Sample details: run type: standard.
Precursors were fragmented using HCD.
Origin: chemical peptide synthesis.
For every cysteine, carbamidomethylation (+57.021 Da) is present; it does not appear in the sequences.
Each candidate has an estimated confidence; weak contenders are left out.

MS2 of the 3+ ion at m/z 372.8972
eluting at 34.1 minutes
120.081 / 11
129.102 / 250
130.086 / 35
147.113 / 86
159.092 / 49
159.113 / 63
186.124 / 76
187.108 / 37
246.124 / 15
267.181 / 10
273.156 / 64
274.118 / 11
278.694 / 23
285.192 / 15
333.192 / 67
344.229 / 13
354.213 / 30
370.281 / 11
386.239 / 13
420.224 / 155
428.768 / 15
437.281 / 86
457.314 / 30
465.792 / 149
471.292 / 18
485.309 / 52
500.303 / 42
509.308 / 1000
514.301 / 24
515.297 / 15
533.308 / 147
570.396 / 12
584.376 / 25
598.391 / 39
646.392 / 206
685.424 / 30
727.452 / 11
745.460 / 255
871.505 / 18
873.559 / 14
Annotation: 147.113 [y(1)+]; 333.192 [y(2)+]; 420.224 [y(3)+]; 533.308 [y(4)+]; 646.392 [y(5)+]; 745.460 [y(6)+]; 873.559 [y(7)+]; 437.281 [y(7)++]; 465.792 [y(8)++]; 509.308 [y(9)++]; 187.108 [b(2)+]; 471.292 [b(5)+]; 584.376 [b(6)+]; 129.102 [y(1)-H2O+]; 130.086 [y(1)-NH3+]; 515.297 [y(4)-H2O+]; 727.452 [y(6)-H2O+]; 428.768 [y(7)-NH3++]; 500.303 [y(9)-H2O++]; 354.213 [b(4)-H2O+]; 159.113 [a(2)+]; 186.124 [GK internal]; 246.124 [SW-CO internal]; 273.156 [SGK internal]; 274.118 [SW internal]; 285.192 [GKV internal]; 159.092 [Imm-W]
Top hit: VSGKVLLSWK
Estimated confidence: secure
Modifications: none
Molecular formula: C53H89N13O13
Cleavages seen: 9 of 9
Stretches of unproven order: none